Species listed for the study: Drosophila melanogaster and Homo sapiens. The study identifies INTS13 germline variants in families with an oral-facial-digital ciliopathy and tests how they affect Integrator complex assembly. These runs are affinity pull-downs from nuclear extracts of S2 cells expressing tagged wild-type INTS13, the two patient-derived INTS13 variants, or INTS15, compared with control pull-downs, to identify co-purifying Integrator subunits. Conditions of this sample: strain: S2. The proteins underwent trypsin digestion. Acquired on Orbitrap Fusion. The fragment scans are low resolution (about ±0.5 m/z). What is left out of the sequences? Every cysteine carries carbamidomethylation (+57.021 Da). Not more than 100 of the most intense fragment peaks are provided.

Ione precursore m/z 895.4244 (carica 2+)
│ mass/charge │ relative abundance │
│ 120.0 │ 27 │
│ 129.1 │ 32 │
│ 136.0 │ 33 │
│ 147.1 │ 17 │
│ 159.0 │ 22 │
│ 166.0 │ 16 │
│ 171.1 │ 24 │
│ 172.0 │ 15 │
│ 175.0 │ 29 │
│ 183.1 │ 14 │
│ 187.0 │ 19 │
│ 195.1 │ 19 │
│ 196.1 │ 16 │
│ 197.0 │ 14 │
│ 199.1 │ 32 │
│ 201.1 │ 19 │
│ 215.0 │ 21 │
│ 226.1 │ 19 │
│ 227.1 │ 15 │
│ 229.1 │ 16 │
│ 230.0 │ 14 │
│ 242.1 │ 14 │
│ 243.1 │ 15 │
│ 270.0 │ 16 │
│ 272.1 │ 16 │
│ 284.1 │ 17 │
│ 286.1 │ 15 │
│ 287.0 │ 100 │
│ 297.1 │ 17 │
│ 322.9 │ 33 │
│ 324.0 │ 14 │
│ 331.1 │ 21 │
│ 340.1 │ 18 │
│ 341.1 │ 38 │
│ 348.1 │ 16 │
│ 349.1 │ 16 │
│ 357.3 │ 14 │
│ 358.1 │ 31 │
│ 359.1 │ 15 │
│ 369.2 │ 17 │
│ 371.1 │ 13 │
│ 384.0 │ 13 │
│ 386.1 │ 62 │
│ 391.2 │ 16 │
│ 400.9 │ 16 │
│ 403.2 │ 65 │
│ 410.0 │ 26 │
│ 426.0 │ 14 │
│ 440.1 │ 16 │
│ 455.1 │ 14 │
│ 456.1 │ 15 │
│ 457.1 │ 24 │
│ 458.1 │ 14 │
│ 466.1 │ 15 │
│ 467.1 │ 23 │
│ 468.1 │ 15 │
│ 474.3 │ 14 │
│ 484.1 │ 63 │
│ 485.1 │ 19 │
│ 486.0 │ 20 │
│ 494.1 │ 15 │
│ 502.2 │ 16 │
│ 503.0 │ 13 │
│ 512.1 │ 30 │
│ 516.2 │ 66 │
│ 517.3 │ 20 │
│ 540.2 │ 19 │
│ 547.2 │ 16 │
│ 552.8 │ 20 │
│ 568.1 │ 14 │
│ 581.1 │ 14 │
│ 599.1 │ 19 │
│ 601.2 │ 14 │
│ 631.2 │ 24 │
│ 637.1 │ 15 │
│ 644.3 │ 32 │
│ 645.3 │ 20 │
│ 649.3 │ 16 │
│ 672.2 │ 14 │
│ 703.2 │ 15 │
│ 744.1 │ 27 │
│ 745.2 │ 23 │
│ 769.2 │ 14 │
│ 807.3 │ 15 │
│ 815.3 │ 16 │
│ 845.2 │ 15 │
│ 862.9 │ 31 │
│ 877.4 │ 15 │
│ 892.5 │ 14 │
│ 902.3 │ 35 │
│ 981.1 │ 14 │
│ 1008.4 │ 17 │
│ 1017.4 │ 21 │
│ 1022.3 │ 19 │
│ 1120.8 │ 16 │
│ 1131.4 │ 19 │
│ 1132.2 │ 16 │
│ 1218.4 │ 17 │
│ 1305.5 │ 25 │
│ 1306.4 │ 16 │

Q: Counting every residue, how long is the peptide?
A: The peptide has 17 residues.

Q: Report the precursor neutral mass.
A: 1788.834 Da; that is (m/z − 1.00728) times 2.

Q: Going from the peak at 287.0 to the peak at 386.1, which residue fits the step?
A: Gap: 99.1 | Match: valine (V) | Residue mass: 99.1

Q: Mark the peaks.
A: 175.0 [y1], 403.2 [y3], 516.2 [y4], 631.2 [y5], 815.3 [y7], 902.3 [y8], 1017.4 [y9], 1131.4 [y10], 1218.4 [y11], 1305.5 [y12], 172.0 [b2], 287.0 [b3], 386.1 [b4], 485.1 [b5], 270.0 [b3-17], 467.1 [b5-18], 358.1 [a4], 457.1 [a5], 517.3 [y4 isotope], 1132.2 [y10 isotope], 1306.4 [y12 isotope]

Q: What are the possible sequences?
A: GNDVVSSNDSALDLPMR
P(correct): 0.99

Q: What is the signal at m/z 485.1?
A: That's b5 at m/z 485.1, in other words the first 5 residues (GNDVV), charge 1+.

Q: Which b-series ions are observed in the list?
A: b2, b3, b4 and b5.

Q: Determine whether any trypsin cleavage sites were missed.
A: Missed sites: 0.